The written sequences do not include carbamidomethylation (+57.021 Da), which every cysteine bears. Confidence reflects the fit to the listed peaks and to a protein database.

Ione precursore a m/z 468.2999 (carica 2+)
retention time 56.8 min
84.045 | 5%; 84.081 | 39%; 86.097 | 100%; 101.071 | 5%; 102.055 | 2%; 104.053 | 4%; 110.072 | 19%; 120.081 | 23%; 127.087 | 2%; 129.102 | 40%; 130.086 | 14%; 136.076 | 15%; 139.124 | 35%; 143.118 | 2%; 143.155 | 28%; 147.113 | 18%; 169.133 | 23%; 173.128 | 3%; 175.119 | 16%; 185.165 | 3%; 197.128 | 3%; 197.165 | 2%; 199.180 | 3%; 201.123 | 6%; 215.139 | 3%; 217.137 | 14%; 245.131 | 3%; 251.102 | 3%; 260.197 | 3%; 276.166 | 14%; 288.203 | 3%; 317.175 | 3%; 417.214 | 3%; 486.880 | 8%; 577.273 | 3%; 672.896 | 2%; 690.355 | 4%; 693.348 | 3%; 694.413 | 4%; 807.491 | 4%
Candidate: KLFSSLLK, confident, 98%
Chemical formula: C45H78N10O11 | Calculated monoisotopic mass: 934.5852 Da | Cleavages seen: 4 of 7 | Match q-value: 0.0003 | Neutral mass: 934.585 Da | Order taken from the database: F3-L6
Peak annotations:
- K-17 immonium, 84.081
- L/I immonium, 86.097
- F immonium, 120.081
- y1-18, 129.102
- y1-17, 130.086
- y1, 147.113
- y2, 260.197
- y6, 694.413
- y7, 807.491

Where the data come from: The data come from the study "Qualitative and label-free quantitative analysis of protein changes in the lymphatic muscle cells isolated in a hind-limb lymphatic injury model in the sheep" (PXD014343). The sample material stems from Ovis aries. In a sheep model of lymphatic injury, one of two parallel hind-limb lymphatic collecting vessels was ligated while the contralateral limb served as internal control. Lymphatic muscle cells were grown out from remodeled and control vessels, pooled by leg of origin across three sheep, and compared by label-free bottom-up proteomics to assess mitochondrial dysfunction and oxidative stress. Experimental condition: material: primary lymphatic muscle cells (cultured); medium: DMEM high glucose with 10% fetal bovine serum; pooling: cells pooled from three sheep by leg of origin. The peptides come from proteins digested with trypsin. The peptides were measured on Q Exactive.